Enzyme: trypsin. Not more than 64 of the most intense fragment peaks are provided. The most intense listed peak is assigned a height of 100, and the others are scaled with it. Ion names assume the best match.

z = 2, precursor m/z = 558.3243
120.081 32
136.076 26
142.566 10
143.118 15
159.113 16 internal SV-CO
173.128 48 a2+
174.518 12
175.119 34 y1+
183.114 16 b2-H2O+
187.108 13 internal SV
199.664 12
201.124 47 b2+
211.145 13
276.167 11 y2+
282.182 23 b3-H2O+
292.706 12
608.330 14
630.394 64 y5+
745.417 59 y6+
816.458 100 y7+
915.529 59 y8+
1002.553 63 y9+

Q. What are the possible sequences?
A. ISVADQLLTR - very strong, 99%

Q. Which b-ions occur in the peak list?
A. b2.

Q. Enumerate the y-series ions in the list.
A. y1, y2, y5, y6, y7, y8 and y9.